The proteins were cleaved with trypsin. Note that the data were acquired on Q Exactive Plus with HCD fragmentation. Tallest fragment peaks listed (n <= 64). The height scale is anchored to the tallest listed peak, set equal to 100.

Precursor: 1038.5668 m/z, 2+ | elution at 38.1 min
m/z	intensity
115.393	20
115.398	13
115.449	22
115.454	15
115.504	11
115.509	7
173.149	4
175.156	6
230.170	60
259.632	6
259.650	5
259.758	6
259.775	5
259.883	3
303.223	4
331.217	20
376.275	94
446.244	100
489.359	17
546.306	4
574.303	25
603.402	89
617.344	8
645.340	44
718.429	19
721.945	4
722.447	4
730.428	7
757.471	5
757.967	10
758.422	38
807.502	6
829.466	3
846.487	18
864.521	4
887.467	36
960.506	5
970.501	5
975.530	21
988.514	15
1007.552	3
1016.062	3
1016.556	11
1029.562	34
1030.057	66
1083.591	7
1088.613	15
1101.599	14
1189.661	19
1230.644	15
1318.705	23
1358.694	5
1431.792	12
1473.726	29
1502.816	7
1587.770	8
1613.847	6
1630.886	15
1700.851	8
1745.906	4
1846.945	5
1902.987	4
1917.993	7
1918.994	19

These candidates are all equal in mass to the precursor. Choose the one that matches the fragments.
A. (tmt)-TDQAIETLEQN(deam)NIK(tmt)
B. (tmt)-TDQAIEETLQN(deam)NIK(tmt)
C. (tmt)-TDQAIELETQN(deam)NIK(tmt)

A.

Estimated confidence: 0.99
Fragment assignments: b2 446.244 | y1 376.275 | y3 603.402 | precursor-NH3^2 1030.057 | intact tag 230.170 | b4 645.340 | b5 758.422 | b6 887.467 | precursor-H2O^2 1029.562 | b11 1473.726 | b3 574.303 | y9 1318.705 | y6 975.530 | b1 331.217 | y8 1189.661 | y4 718.429 | y5 846.487 | y2 489.359 | b9 1230.644 | y12 1630.886 | b7 988.514 | y7 1088.613 | b8 1101.599 | y10 1431.792 | b12 1587.770 | b13 1700.851 | a4 617.344 | y11 1502.816 | b8-H2O 1083.591 | a5 730.428 | y12-NH3 1613.847 | b10 1358.694 | b7-H2O 970.501 | y13 1745.906 | a3 546.306 | a1 303.223 | y5-NH3 829.466